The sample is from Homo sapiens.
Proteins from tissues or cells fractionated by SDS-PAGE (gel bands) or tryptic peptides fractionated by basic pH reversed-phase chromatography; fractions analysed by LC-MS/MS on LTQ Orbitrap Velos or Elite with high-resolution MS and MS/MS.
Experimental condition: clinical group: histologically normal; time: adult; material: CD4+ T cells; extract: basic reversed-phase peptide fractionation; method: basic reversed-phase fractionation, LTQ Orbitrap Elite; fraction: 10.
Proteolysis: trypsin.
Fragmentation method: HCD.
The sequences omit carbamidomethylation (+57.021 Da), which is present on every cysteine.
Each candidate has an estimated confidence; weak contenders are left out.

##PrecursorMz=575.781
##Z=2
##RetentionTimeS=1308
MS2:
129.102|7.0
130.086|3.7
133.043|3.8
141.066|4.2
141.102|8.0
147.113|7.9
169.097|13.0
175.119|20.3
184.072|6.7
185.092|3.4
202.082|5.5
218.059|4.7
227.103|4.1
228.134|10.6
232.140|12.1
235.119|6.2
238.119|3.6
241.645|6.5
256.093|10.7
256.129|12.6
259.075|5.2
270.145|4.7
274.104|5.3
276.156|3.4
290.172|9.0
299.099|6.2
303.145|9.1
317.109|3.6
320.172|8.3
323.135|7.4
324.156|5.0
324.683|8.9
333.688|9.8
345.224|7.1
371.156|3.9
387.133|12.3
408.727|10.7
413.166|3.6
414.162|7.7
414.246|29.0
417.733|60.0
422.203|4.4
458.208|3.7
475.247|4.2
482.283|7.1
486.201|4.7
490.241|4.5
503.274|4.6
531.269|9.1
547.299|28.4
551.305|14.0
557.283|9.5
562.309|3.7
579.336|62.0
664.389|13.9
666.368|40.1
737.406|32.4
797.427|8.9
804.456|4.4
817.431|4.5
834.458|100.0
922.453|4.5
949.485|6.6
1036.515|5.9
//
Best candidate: (carb)-ASDPASPHIGR, near certain, 99%
Mods: carbamylation on the N-terminus | Calculated monoisotopic mass: 1149.5527 Da | Backbone bonds with an ion: 10 of 10 | Protein: Supervillin (SVIL, O95425) | Protein's organism: Homo sapiens | Observed mass: 1149.547 Da
Annotated peaks: internal-PA-CO = 141.102, internal-PA = 169.097, y(1) = 175.119, b(2)-H2O = 184.072, internal-SP = 185.092, b(2) = 202.082, y(2) = 232.140, internal-PH = 235.119, internal-PAS-H2O = 238.119, internal-PAS = 256.129, y(5)²⁺ = 290.172, b(3)-H2O = 299.099, b(3) = 317.109, y(6)-H2O²⁺ = 324.683, y(6)²⁺ = 333.688, y(3) = 345.224, internal-SDPA = 371.156, y(8)-H2O²⁺ = 408.727, b(4) = 414.162, y(8)²⁺ = 417.733, y(9)²⁺ = 475.247, y(4) = 482.283, internal-PASPH = 490.241, y(5)-NH3 = 562.309, y(5) = 579.336, y(6) = 666.368, y(7) = 737.406, y(8)-NH3 = 817.431, y(8) = 834.458, y(9) = 949.485, y(10) = 1036.515